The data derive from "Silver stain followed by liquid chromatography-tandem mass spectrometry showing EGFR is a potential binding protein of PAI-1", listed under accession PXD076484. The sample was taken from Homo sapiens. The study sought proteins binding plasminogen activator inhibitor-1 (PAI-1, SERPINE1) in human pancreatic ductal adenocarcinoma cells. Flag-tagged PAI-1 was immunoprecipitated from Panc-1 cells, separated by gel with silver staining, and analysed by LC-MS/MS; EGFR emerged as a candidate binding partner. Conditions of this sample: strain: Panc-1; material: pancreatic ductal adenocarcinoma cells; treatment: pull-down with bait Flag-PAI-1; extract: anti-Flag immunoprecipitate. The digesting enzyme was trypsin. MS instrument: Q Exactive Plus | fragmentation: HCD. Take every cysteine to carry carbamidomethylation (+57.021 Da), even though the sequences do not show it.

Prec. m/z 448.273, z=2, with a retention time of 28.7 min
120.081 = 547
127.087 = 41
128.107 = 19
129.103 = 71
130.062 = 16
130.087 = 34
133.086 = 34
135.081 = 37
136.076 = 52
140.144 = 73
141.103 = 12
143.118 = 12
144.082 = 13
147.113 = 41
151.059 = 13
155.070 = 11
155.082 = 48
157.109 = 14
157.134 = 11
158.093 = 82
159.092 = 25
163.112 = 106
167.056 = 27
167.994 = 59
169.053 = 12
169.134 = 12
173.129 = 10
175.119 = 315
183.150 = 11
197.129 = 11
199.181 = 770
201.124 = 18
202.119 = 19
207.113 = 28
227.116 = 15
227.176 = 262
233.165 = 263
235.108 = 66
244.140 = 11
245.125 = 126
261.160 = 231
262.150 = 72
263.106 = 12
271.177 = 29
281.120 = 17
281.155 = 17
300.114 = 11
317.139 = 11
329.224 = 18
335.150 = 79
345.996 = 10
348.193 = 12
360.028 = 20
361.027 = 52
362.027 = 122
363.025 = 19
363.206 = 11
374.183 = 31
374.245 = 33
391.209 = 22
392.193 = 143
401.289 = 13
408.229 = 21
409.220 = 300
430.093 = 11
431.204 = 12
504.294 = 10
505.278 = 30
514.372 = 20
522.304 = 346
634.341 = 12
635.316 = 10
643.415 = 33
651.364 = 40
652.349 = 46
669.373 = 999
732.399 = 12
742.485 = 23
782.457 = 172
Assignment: LLFLFSR (99%)
Formula: C45H70N10O9 | Matched intensity: 77% | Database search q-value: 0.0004 | Residues the ladder does not order: none
Fragment assignments: 669.37 = y5; 199.18 = a2; 120.08 = immonium F; 522.30 = y4; 175.12 = y1; 409.22 = y3; 233.17 = internal LF-CO; 227.18 = b2; 261.16 = internal LF; 782.46 = y6; 392.19 = y3-NH3; 245.13 = y2-NH3; 158.09 = y1-NH3; 262.15 = y2; 235.11 = internal FS; 652.35 = y5-NH3; 651.36 = y5-H2O; 374.25 = b3; 505.28 = y4-NH3; 207.11 = internal FS-CO; 391.21 = y3-H2O; 408.23 = internal FLF; 157.11 = y1-H2O; 348.19 = internal LFS; 244.14 = y2-H2O; 504.29 = y4-H2O